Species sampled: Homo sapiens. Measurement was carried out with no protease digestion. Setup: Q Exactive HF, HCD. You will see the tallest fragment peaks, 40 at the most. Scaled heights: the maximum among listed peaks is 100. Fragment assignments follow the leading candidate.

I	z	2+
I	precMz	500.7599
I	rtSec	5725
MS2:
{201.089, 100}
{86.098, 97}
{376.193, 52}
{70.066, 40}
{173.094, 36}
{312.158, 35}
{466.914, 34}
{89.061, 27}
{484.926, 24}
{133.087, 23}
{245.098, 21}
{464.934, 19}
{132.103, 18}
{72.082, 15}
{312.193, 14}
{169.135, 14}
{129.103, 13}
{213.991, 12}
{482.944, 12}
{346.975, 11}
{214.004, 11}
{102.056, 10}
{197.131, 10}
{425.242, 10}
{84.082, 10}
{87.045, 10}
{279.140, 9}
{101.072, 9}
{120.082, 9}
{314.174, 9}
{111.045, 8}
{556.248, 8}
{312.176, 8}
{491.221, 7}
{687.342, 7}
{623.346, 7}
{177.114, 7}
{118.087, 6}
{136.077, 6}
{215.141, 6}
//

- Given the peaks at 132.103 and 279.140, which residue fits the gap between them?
  Difference 147.037, in line with methionine (M) with oxidation (residue mass 147.035).

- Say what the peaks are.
  immonium P (70.066), immonium V (72.082), immonium L/I (86.098), immonium E (102.056), y1 (132.103), internal-PV-CO (169.135), a2 (173.094), internal-PV (197.131), b2 (201.089), y2-CH4SO (215.141), internal-PM[Oxidation] (245.098), y2 (279.140), internal-PVD (312.158), y3-CH4SO (312.193), b3 (314.174), y3 (376.193), internal-LPVD (425.242), y4 (491.221), internal-PVDPM[Oxidation] (556.248), y6-CH4SO (623.346), y6 (687.342)

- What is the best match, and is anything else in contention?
  1. AELPVDPM[Oxidation]L 0.99